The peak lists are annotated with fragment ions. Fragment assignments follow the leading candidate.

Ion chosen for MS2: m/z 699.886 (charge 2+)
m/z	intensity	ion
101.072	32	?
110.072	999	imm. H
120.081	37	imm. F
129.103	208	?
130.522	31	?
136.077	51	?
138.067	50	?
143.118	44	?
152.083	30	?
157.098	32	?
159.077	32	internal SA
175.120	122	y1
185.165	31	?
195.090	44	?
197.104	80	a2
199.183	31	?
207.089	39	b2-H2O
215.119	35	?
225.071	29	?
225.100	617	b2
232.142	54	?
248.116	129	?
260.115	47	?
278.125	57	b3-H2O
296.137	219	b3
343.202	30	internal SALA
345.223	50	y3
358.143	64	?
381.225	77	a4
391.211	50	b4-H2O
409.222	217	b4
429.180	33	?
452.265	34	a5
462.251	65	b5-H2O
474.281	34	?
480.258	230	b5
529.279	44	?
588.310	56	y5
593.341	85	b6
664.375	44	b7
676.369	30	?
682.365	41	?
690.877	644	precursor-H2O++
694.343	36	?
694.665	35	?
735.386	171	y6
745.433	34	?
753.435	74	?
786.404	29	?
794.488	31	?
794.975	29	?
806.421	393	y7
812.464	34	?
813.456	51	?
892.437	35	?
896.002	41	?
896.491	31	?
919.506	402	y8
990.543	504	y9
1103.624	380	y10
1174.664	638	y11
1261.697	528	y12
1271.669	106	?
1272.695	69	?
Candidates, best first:
- HSALAIAFNEVAR (99%)
Matched intensity: 79% | Bond coverage: 10 of 12 | Protein match: Homoserine O-acetyltransferase (metXA, A0A4P6HN95)

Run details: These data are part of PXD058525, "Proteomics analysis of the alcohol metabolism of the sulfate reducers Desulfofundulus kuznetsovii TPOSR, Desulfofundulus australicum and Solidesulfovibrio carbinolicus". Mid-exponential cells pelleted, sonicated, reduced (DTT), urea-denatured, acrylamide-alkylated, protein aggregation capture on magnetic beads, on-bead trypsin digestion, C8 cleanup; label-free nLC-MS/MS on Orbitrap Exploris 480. Recorded for this sample: material: cells; genotype: wild type; treatment: electron donor: ethanol; dose: 20 mM; medium: sulfate basal medium with cobalt and vitamin B12; time: mid-exponential phase. Protease used: trypsin. Fragmentation: HCD; instrument: Orbitrap Exploris 480.